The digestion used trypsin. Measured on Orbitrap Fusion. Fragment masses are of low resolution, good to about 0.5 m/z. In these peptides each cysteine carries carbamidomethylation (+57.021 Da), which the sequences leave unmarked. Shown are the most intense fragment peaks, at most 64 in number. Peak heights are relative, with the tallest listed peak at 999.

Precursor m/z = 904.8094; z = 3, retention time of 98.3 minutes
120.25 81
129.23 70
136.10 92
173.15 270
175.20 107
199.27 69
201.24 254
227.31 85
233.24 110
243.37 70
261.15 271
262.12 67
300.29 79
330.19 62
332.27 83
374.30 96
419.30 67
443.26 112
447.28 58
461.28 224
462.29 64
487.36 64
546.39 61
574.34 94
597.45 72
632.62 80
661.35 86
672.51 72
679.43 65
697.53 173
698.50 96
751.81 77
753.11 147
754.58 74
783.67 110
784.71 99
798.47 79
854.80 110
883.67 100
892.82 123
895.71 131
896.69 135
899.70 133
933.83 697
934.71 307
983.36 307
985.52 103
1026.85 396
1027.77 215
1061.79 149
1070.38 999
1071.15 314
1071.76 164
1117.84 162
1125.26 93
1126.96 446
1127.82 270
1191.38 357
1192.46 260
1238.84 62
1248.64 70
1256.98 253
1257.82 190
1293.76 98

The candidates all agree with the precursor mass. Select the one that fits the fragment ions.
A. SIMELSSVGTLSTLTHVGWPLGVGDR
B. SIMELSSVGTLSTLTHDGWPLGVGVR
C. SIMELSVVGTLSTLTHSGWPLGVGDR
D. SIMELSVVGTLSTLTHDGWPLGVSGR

Pick B, SIMELSSVGTLSTLTHDGWPLGVGVR. Match counts for b and y ions: 18 for A, 21 for B, 13 for C and 13 for D.

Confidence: 0.99
Peaks accounted for:
a2: 173.15
y1: 175.20
b2: 201.24
b3: 332.27
b4-18: 443.26
b4: 461.28
b4 isotope: 462.29
y5: 487.36
a5: 546.39
b5: 574.34
b6: 661.35
y7: 697.53
y7 isotope: 698.50
y14^2+: 754.58
y16^2+: 854.80
y8: 883.67
y18^2+: 933.83
y19^2+: 983.36
y20^2+: 1026.85
y21^2+: 1070.38
y22-18^2+: 1117.84
y22^2+: 1126.96
y23^2+: 1191.38
y24^2+: 1256.98
y12: 1293.76